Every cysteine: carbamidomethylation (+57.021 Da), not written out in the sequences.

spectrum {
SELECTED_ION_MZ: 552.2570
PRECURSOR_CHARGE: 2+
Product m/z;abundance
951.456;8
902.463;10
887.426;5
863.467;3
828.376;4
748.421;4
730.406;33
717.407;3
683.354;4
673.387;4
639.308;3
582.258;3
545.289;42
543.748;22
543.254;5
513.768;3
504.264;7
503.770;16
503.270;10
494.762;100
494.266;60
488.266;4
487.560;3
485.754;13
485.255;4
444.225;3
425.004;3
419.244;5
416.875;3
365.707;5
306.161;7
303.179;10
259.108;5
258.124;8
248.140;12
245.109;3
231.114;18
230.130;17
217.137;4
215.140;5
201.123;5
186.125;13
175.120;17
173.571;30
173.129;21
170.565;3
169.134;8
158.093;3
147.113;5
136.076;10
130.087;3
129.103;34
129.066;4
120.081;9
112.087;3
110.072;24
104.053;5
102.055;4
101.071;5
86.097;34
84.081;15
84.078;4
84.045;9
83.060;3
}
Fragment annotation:
  175.120 y1+ +R
  306.161 y2+ +M
  419.244 y3+ +I
  828.376 y7+
  158.093 y1-NH3+
  488.266 y4-H3PO4+
  545.289 y5-H3PO4+
  673.387 y6-H3PO4+
  730.406 y7-H3PO4+
  365.707 y7-H3PO4++
  258.124 b2-H2O+
  259.108 b2-NH3+
  444.225 b4-NH3+
  101.071 a1+
  248.140 a2+
  503.270 prec-H3PO4++
  543.254 prec-H2O++
  543.748 prec-NH3++
  84.045 imm(Q-NH3)
  84.081 imm(K-NH3)
  86.097 imm(L/I)
  104.053 imm(M)
  112.087 imm(R-NH3)
  120.081 imm(F)
Interpretation: QFGKGS(ph)IMR
Reliability: 99%
Runners-up: none close
PTMs: phosphorylation on S6
Elemental formula: C44H75N14O15PS
Calculated mass: 1102.4995 Da
Neutral mass: 1102.499 Da
Order not shown by the fragments: Q1-F2, G3-S6

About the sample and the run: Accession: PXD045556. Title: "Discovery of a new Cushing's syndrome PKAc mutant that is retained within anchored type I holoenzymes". Species in the dataset: Escherichia coli and Homo sapiens. Sample details: material: purified recombinant PKA catalytic subunit; genotype: PKAc W196G; method: nano-LC C18, Orbitrap Fusion, HCD DDA.